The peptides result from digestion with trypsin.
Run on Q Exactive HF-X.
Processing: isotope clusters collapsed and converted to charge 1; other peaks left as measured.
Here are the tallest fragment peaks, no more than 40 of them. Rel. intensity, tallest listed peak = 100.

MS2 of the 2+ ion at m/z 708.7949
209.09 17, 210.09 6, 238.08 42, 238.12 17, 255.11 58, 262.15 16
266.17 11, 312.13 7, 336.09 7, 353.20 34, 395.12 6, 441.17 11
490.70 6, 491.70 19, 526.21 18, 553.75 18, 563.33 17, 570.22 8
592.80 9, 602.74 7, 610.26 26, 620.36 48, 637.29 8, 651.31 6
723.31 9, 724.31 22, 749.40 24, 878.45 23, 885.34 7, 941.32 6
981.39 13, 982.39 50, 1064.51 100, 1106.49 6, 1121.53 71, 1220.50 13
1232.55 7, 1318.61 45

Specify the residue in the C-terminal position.
K, lysine.

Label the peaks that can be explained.
| m/z | ion |
|---|---|
| 266.17 | y2+ |
| 353.20 | y3+ |
| 563.33 | y5+ |
| 620.36 | y6+ |
| 749.40 | y7+ |
| 878.45 | y8+ |
| 1064.51 | y10+ |
| 1121.53 | y11+ |
| 1232.55 | y12-NH3+ |
| 255.11 | b3-H3PO4+ |
| 312.13 | b4-H3PO4+ |
| 441.17 | b5-H3PO4+ |
| 570.22 | b6-H3PO4+ |

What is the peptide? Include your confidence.
S(ph)QGGEEEGPLSDK(+4) (0.99)

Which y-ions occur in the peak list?
y2, y3, y5, y6, y7, y8, y10 and y11.

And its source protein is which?
Repressor of RNA polymerase III transcription MAF1 homolog (MAF1, Q9H063), residues 75 to 87.

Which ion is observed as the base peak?
The peak at m/z 1064.51 is assigned to y10+, which represents the last 10 residues (GEEEGPLSDK), charge 1+.